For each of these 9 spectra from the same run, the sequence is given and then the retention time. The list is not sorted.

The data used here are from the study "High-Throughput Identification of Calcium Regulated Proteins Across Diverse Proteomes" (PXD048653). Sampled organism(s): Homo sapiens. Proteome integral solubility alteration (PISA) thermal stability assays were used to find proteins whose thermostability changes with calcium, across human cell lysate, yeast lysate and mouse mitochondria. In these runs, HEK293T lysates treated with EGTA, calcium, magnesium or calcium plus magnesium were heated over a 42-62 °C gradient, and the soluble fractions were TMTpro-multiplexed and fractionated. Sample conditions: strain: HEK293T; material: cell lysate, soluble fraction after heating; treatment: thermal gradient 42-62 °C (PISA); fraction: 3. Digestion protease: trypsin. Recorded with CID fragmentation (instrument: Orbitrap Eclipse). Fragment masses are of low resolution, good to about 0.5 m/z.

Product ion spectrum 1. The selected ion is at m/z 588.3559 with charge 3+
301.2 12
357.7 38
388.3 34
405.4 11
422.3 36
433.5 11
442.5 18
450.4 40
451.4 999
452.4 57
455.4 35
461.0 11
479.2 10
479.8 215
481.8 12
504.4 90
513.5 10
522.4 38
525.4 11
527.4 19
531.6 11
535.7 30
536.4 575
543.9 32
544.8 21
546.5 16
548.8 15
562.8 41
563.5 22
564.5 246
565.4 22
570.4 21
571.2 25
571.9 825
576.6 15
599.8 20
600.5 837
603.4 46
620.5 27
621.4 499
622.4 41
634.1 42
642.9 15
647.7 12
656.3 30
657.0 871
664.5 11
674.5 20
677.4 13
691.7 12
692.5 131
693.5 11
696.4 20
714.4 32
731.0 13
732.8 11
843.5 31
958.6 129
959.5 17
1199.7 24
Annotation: y1 (451.4) | y2 (564.5) | y3 (621.4) | y4 (692.5) | b2 (504.4) | b4 (714.4) | b5 (843.5) | b5^2 (422.3) | b6 (958.6) | b6^2 (479.8) | b7^2 (536.4) | b8^2 (571.9) | b9 (1199.7) | b9^2 (600.5) | b10^2 (657.0) | y3-H2O (603.4) | y4-H2O (674.5) | b8-H2O^2 (562.8) | y1 M+1 (452.4) | y2 M+1 (565.4) | y3 M+1 (622.4) | y4 M+1 (693.5) | b6 M+1 (959.5)
Plausible peptides:
#1 (+304.21)-AQPLEDLAGLK(+304.21)	99%
Recorded at 113.7 min

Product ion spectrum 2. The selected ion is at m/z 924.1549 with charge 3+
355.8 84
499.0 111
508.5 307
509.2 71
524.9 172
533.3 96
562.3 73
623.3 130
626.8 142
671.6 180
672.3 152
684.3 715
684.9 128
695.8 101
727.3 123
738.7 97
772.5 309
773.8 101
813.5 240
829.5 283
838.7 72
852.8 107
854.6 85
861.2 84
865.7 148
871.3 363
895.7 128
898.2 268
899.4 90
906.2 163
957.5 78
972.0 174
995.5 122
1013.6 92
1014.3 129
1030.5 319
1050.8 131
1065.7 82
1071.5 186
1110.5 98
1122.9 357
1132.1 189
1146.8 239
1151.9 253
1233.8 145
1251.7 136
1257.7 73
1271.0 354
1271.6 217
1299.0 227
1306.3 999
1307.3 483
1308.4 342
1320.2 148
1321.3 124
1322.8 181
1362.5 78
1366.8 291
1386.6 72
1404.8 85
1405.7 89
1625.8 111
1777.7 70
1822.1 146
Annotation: y2 (508.5) | y3 (671.6) | y4 (772.5) | y5 (829.5) | y7 (1030.5) | y10 (1404.8) | b2 (838.7) | b3 (895.7) | b5 (1065.7) | b5^2 (533.3) | b6 (1122.9) | b6^2 (562.3) | b7 (1251.7) | b7^2 (626.8) | b8 (1366.8) | b8^2 (684.3) | b10 (1625.8) | b10^2 (813.5) | b11^2 (871.3) | b13^2 (972.0) | b15^2 (1050.8) | b16^2 (1132.1) | y7-NH3 (1013.6) | y10-H2O (1386.6) | b7-H2O (1233.8) | y10 M+1 (1405.7)
Plausible peptides:
#1 (+304.21)-K(+304.21)TGVAGEDMQDNSGTYGK(+304.21)	99%
Recorded at 41.2 min

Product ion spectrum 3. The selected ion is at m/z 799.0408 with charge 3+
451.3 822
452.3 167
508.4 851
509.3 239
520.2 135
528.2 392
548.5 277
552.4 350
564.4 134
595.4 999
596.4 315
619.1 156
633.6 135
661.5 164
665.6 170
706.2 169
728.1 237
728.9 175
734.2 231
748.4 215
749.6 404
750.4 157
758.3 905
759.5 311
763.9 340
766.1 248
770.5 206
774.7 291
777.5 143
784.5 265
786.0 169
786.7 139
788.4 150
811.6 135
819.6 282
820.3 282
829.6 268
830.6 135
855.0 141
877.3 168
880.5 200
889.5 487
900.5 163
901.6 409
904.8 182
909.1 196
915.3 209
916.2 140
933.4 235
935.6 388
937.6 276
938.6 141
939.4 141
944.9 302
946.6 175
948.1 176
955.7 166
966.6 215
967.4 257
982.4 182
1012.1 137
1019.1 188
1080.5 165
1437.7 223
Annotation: y1 (451.3) | y2 (508.4) | y3 (595.4) | y4 (758.3) | y5 (829.6) | y11^2 (788.4) | b4 (520.2) | b5 (619.1) | b6 (706.2) | b7 (820.3) | b8 (933.4) | b9 (1080.5) | b14^2 (819.6) | b11-H2O^2 (661.5) | b16-H2O^2 (935.6) | y1 M+1 (452.3) | y2 M+1 (509.3) | y3 M+1 (596.4) | y4 M+1 (759.5) | y5 M+1 (830.6)
Plausible peptides:
#1 (+42.01)-MEGC(+57.02)VSNLM(+15.99)VC(+57.02)NLAYSGK(+304.21)	99%
Recorded at 148.1 min

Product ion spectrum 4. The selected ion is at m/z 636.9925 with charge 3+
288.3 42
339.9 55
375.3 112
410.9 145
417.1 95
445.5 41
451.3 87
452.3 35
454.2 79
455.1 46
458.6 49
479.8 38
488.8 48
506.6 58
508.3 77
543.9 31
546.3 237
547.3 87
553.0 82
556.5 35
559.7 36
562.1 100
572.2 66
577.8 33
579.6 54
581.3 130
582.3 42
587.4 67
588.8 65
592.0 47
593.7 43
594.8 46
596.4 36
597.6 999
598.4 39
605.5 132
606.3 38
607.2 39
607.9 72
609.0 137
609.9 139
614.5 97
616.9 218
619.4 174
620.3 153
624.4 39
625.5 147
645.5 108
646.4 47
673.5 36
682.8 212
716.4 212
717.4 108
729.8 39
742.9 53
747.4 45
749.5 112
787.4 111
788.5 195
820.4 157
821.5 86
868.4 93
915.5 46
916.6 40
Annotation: y2 (288.3) | y4 (546.3) | y5 (645.5) | y6 (716.4) | y7 (787.4) | y8 (915.5) | b2 (581.3) | b4 (749.5) | b5 (820.4) | b9^2 (597.6) | b8-H2O^2 (553.0) | y4 M+1 (547.3) | b2 M+1 (582.3) | y5 M+1 (646.4) | y6 M+1 (717.4) | b5 M+1 (821.5)
Plausible peptides:
#1 (+304.21)-M(+15.99)EPAASSQAAVEELR	99%
Recorded at 43.1 min

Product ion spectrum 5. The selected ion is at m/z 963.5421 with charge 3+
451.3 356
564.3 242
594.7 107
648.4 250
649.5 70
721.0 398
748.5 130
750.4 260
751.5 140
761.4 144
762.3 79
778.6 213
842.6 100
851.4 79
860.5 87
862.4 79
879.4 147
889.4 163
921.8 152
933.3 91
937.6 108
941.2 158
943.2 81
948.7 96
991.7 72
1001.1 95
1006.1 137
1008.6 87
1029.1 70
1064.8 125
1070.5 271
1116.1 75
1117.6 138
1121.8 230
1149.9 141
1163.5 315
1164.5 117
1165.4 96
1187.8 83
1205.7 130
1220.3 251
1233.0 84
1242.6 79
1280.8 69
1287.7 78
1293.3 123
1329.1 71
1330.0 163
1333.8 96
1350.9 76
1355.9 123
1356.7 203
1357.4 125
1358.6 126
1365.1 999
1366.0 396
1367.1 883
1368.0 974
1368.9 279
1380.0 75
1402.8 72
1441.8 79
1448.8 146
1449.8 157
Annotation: y1 (451.3) | y2 (564.3) | y3 (750.4) | y4 (879.4) | y5 (1008.6) | y6^2 (721.0) | y7^2 (778.6) | y8^2 (842.6) | y10^2 (921.8) | y13^2 (1064.8) | y16^2 (1242.6) | b3 (648.4) | b4 (761.4) | b5 (889.4) | b9 (1205.7) | b10 (1333.8) | b11 (1448.8) | b12^2 (941.2) | b14^2 (1070.5) | b15^2 (1163.5) | y4-NH3 (862.4) | b8-NH3 (1117.6) | b3 M+1 (649.5) | y3 M+1 (751.5) | b4 M+1 (762.3) | b11 M+1 (1449.8)
Plausible peptides:
#1 (+304.21)-TLELQASSAQDK(+304.21)EEWIK(+304.21)	99%
Recorded at 103.5 min

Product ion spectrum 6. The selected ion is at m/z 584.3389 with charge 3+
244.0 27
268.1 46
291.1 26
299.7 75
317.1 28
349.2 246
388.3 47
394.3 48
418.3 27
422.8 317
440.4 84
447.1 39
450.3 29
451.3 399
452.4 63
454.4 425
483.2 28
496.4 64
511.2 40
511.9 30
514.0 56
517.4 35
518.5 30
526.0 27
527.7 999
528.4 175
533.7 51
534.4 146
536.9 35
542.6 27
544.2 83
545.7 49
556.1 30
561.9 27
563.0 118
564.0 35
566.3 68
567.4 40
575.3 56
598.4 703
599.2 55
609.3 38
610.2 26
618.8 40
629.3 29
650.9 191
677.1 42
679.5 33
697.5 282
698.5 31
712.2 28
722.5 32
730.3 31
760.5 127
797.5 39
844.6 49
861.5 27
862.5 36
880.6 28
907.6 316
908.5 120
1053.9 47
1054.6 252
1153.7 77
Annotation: y1 (451.3) | y2 (598.4) | y2^2 (299.7) | y3 (697.5) | y3^2 (349.2) | y4 (844.6) | y4^2 (422.8) | y5^2 (496.4) | b1 (418.3) | b2 (517.4) | b4 (760.5) | b5 (907.6) | b5^2 (454.4) | b6 (1054.6) | b6^2 (527.7) | b7 (1153.7) | b8^2 (650.9) | y1 M+1 (452.4) | y3 M+1 (698.5) | b5 M+1 (908.5)
Plausible peptides:
#1 (+304.21)-LVDQFFVM(+15.99)K(+304.21)	99%
Recorded at 130.1 min

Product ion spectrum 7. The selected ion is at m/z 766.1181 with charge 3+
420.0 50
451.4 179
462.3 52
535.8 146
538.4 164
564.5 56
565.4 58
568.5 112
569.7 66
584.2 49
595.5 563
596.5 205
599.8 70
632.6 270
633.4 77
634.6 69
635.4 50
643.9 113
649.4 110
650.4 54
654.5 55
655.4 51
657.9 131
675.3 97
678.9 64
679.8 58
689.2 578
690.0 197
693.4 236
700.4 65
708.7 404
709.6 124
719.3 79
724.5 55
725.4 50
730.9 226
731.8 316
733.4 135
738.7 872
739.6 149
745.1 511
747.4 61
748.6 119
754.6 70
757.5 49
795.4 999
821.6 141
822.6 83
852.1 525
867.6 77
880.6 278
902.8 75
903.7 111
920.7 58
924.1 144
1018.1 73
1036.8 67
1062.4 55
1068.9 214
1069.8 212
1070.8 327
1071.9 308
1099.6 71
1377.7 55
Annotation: y1 (451.4) | y2 (538.4) | y3 (595.5) | y5 (821.6) | y6 (920.7) | y10 (1377.7) | b7^2 (568.5) | b8^2 (632.6) | b10^2 (738.7) | b11^2 (795.4) | y6-NH3 (903.7) | y11-H2O^2 (745.1) | b9^2 or y10^2 (689.2) | y3 M+1 (596.5) | y5 M+1 (822.6)
Plausible peptides:
#1 (+304.21)-ISREESEQIVLIGSK(+304.21)	99%
Recorded at 79.7 min

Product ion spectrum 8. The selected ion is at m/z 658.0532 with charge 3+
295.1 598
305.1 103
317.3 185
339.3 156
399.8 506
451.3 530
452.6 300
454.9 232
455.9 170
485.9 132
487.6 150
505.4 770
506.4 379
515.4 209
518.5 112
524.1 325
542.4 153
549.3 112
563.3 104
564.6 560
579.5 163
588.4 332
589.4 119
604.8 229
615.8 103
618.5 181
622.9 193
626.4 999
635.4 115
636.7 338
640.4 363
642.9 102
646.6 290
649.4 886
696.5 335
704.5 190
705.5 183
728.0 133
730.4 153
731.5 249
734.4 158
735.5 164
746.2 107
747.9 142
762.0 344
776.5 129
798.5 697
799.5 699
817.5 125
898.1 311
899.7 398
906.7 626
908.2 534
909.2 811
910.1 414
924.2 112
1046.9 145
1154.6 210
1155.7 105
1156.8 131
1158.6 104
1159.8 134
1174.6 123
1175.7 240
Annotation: y1 (451.3) | y2 (588.4) | y4 (798.5) | y4^2 (399.8) | y10^2 (734.4) | b2 (505.4) | b4 (730.4) | b5 (817.5) | b7^2 (524.1) | b8 (1174.6) | b9^2 (636.7) | b5-H2O (799.5) | y2 M+1 (589.4)
Plausible peptides:
#1 (+304.21)-TVPQSQTQPLHK(+304.21)	99%
Recorded at 29.6 min

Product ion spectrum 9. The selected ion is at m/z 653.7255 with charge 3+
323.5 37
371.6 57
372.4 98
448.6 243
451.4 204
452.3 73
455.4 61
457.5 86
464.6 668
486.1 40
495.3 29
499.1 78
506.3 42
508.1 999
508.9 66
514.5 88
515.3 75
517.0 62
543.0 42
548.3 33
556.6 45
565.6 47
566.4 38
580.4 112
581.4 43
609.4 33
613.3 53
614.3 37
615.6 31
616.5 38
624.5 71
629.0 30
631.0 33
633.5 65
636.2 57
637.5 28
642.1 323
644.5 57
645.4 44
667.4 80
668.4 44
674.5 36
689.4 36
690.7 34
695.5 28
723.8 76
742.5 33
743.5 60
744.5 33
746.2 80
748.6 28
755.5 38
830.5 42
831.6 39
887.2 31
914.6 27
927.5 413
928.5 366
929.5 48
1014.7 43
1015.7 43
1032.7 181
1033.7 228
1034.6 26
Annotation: y1 (451.4) | y2 (580.4) | y3 (667.4) | y5 (927.5) | y5^2 (464.6) | b3 (644.5) | b4 (743.5) | b4^2 (372.4) | b7 (1032.7) | b6-H2O^2 (457.5) | b7-H2O (1014.7) | b7-H2O^2 (508.1) | a3 (616.5) | y1 M+1 (452.3) | y2 M+1 (581.4) | y3 M+1 (668.4) | b4 M+1 (744.5)
Plausible peptides:
#1 (+304.21)-LLIVSTTPYSEK(+304.21)	99%
Recorded at 108.6 min